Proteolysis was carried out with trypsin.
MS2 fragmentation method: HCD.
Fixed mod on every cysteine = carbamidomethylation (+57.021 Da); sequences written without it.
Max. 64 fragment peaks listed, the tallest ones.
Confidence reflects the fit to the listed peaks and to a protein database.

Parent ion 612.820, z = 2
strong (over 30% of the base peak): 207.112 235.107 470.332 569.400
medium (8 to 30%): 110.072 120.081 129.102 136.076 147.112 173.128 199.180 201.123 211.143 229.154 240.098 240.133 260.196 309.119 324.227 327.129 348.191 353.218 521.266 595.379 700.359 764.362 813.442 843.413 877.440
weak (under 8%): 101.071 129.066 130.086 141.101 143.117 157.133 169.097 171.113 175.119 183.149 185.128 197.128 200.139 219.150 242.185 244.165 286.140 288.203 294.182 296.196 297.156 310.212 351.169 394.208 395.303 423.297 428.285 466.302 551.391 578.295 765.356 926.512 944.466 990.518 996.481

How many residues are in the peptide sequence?
The peptide is 11 residues long.

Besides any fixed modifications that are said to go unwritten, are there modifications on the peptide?
Yes, report oxidation on M10.

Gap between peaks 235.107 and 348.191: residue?
The gap amounts to 113.084; the matching residue is leucine or isoleucine (L/I) at residue mass 113.084.

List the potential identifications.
{"SFLLGENIGM[Oxidation]K": 0.99}

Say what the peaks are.
235.107 b2+, 207.112 a2+, 120.081 imm F, 764.362 y7+, 348.191 b3+, 700.359 y7-CH4SO+, 129.102 y1-H2O+, 877.440 y8+, 147.112 y1+, 813.442 y8-CH4SO+, 351.169 y3+, 130.086 y1-NH3+, 990.518 y9+, 578.295 y5+

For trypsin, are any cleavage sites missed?
Missed cleavages: none.

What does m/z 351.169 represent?
The peak at m/z 351.169 comes from y3+, that is, the last 3 residues (GMK), charge 1+.

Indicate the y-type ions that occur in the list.
y1, y3, y5, y7, y8 and y9.

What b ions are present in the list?
b2 and b3.